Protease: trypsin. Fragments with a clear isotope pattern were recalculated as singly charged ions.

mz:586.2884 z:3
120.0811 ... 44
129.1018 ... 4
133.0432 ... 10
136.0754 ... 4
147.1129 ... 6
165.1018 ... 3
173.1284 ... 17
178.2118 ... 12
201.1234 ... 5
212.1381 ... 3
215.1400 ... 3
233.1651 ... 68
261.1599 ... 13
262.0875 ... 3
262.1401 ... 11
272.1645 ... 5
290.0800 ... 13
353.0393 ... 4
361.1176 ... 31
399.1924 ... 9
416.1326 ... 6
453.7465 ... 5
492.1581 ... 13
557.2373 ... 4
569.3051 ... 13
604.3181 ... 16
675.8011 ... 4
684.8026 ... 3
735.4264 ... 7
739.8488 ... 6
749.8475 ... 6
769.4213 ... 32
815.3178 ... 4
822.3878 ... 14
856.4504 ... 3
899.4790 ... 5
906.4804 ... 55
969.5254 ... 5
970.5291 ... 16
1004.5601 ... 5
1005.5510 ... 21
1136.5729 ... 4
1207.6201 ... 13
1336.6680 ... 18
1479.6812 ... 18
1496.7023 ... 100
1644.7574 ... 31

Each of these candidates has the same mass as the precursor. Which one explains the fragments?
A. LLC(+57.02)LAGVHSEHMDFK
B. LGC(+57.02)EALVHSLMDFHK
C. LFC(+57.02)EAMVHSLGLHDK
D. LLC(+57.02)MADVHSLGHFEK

Answer: C

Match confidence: 99%
Explained peaks:
y1 147.1129
y2 262.1401
y5 569.3051
y7 769.4213
y8 906.4804
y8^2 453.7465
y9 1005.5510
y11 1207.6201
y11^2 604.3181
y12 1336.6680
y13 1496.7023
y14^2 822.3878
b2 261.1599
y1-H2O 129.1018
y13-NH3 1479.6812
y13-H2O^2 739.8488
a2 233.1651
int(SL-CO) 173.1284
int(SL) 201.1234
int(C(+57.02)E-CO) 262.0875
int(C(+57.02)E) 290.0800
int(C(+57.02)EA) 361.1176
int(C(+57.02)EAM) 492.1581
Imm-F 120.0811
Imm-C(cam) 133.0432